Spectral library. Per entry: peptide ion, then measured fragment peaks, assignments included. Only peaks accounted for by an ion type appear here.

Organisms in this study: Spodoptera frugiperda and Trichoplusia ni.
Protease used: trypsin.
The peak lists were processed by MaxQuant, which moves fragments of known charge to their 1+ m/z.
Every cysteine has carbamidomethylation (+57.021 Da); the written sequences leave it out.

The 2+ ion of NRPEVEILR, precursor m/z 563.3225
112.087 3 imm R-NH3
158.092 6 y1-NH3
175.119 32 y1
254.125 21 b2-NH3
271.151 12 b2
271.177 4 y2-NH3
326.171 2 int. PEV
401.287 6 y3
455.214 3 int. PEVE
497.246 3 b4
530.330 2 y4
596.313 2 b5
629.397 7 y5
725.357 17 b6
758.443 3 y6
810.445 2 a7
838.443 10 b7
855.493 37 y7
923.531 5 a8
951.526 5 b8
994.567 3 y8-NH3
1125.638 100 parent
Assignment confidence: confident

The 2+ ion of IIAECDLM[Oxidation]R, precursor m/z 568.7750
133.043 34 imm C(cam)
158.092 6 y1-NH3
175.119 36 y1
199.181 90 a2
227.175 27 b2
371.241 12 y3-CH4SO
435.239 7 y3
550.266 6 y4
646.298 18 y5-CH4SO
710.295 11 y5
775.340 19 y6-CH4SO
839.339 8 y6
846.377 100 y7-CH4SO
910.375 28 y7
959.462 10 y8-CH4SO
Assignment confidence: confident